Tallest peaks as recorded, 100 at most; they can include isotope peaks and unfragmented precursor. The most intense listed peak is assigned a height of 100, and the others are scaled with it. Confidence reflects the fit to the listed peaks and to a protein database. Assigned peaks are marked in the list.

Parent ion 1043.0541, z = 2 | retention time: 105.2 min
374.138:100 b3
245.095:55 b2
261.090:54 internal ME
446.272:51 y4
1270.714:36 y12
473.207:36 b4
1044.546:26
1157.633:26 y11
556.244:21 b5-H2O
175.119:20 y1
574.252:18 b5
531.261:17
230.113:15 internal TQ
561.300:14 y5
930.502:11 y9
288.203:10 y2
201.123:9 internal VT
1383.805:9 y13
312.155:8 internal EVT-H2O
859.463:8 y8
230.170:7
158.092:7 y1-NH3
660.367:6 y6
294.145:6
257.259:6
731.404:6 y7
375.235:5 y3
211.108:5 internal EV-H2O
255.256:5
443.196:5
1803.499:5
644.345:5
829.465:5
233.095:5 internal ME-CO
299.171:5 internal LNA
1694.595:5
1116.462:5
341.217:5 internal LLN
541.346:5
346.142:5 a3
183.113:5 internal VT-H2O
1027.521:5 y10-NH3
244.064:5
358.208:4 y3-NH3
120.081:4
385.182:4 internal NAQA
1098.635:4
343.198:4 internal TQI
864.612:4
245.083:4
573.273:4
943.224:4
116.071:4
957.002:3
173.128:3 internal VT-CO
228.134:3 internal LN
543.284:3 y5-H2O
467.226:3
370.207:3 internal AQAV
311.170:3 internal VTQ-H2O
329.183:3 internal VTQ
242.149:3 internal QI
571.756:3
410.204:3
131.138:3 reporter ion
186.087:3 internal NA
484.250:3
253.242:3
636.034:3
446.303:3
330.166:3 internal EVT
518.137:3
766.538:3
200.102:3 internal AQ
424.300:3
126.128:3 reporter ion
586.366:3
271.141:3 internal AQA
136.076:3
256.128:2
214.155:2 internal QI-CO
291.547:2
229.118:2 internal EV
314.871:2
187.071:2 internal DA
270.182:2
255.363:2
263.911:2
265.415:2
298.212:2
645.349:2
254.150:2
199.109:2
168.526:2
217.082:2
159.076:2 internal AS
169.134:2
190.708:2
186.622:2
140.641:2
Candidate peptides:
  (ac)-AMEVTQILLNAQAVDASLR | 0.99
Modifications: acetylation on the N-terminus
Intensity explained: 75%
Backbone bonds with an ion: 16 of 18
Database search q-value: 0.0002
Species: Pisum sativum
Precursor neutral mass: 2084.094 Da
Residues the ladder does not order: A1-M2, L9-N10

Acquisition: The material is from Lathyrus oleraceus subsp. oleraceus. Sample conditions: material: seed protein isolate. Protein cleavage by trypsin. MS/MS acquired on Q Exactive.